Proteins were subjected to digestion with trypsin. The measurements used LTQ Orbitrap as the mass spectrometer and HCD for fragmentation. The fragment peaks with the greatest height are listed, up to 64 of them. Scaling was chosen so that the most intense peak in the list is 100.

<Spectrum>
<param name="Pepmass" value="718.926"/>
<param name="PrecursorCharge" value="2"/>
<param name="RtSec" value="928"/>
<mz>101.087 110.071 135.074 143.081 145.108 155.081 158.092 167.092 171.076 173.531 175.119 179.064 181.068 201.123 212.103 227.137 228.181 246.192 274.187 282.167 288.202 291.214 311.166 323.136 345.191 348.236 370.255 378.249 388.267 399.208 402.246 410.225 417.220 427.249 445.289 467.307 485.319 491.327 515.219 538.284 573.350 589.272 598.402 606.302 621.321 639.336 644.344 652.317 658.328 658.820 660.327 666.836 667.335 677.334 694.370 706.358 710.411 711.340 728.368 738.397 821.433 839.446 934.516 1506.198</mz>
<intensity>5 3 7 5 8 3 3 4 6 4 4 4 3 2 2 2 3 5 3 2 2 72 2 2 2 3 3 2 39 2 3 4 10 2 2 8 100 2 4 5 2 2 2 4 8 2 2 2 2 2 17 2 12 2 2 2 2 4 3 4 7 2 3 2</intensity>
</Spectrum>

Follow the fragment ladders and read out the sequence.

Precursor m/z = 718.926, charge = 2+, neutral mass = 1435.837 Da.

For the y series, read from the C-terminus and start from water plus a proton (19.018):
y1 291.214: +272.196 = K(+144.10)
y2 388.267: +97.053 = P
y3 485.319: +97.052 = P
y4 598.402: +113.083 = L/I
What remains between the final y ion and the whole peptide (MH+)? 838.44 = unidentified residues

b series, N-terminal residue first, counted from a proton (1.007):
b1 282.167: +281.160 = H with the terminal +144.10
b2 410.225: +128.058 = Q
b3 538.284: +128.059 = Q
b4 639.336: +101.052 = T
b5 738.397: +99.061 = V
b6 839.446: +101.049 = T

The spectrum matches [iTRAQ4plex]-HQQTVTIPPK[iTRAQ4plex], whose calculated mass is 1435.839 Da. The masses do not tell L from I, so that choice is not read from the ladders.

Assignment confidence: near certain, 99%
Fragment assignments: 485.319 -> y3+ | 291.214 -> y1+ | 388.267 -> y2+ | 145.108 -> tag ion | 621.321 -> b4-H2O+ | 467.307 -> y3-H2O+ | 821.433 -> b6-H2O+ | 538.284 -> b3+ | 410.225 -> b2+ | 738.397 -> b5+ | 110.071 -> imm. H | 370.255 -> y2-H2O+ | 934.516 -> b7-H2O+ | 274.187 -> y1-NH3+ | 598.402 -> y4+ | 639.336 -> b4+ | 282.167 -> b1+ | 839.446 -> b6+ | 201.123 -> internal-TV | 710.411 -> p-NH3++